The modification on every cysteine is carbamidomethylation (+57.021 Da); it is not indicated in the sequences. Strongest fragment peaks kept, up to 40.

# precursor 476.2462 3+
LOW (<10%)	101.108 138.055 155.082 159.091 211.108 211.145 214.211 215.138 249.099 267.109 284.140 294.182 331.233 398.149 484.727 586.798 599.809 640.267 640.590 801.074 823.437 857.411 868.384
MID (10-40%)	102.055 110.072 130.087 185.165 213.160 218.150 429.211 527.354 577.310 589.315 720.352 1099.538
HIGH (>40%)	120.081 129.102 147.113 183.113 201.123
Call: EVVLEHMEEIAK
Posterior probability: 0.99
Next best: none in contention
Modified residues: none; Formula: C62H103N15O21S; Theoretical neutral mass: 1425.7174 Da; Precursor error: -0.4 ppm; Intensity explained: 62%; Bonds covered: 8 of 11; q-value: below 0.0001; Source protein: Replication factor C small subunit (rfcS, A0A060HG31); Precursor neutral mass: 1425.717 Da
Labelled peaks: 101.108: immonium K | 102.055: a1+ | 110.072: immonium H | 129.102: y1-H2O+ | 130.087: y1-NH3+ | 147.113: y1+ | 185.165: internal-VL-CO | 201.123: a2+ | 211.108: b2-H2O+ | 213.160: internal-VL | 218.150: y2+ | 249.099: internal-EH-H2O | 267.109: internal-EH | 331.233: y3+ | 398.149: internal-EHM | 429.211: y7++ | 484.727: y8-H2O++ | 589.315: y5+ | 599.809: y10++ | 720.352: y6+ | 857.411: y7+ | 1099.538: y9+

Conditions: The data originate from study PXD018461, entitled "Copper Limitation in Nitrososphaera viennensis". Sampled organism(s): Nitrososphaera viennensis EN76. Experimental condition: strain: EN76; material: cells; treatment: copper limitation (TETA chelator); time: 13 days; extract: TRIzol protein extract. Digested with trypsin. Spectra from Q Exactive Plus. Where isotope peaks gave a fragment's charge, it was converted to its singly charged m/z.